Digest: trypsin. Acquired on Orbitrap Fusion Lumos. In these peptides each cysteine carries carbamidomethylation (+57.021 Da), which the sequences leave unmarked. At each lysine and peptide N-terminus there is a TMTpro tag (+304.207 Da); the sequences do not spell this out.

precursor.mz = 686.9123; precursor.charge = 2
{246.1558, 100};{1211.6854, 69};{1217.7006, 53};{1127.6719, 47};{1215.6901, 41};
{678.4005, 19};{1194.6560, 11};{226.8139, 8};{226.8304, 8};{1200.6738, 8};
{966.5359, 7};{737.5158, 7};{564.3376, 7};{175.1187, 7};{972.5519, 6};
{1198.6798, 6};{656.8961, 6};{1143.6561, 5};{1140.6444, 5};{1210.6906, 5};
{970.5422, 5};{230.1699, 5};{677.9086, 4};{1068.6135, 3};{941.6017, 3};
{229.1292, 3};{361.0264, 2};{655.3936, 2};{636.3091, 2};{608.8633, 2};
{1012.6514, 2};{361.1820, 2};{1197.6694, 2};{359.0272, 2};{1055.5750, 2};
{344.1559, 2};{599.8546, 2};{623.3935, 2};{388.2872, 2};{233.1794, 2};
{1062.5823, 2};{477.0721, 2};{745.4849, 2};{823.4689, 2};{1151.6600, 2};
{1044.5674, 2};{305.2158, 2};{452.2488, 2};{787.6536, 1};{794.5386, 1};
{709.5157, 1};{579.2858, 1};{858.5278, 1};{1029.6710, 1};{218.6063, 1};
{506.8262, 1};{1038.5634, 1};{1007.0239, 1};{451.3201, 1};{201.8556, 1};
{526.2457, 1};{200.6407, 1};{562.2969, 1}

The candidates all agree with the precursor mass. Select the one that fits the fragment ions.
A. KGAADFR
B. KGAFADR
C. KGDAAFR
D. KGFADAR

D, i.e. KGFADAR. Per candidate, the matched b and y ions number 6 for A, 9 for B, 6 for C and 13 for D.

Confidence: 99%
Peaks accounted for:
246.1558,y2
1127.6719,b5
678.4005,p-NH3(2+)
737.5158,b1
564.3376,b5(2+)
175.1187,y1
677.9086,p-H2O(2+)
941.6017,b3
229.1292,y2-NH3
636.3091,y6
1012.6514,b4
361.1820,y3
344.1559,y3-NH3
599.8546,b6(2+)
305.2158,tag ion
794.5386,b2
709.5157,a1
579.2858,y5
506.8262,b4(2+)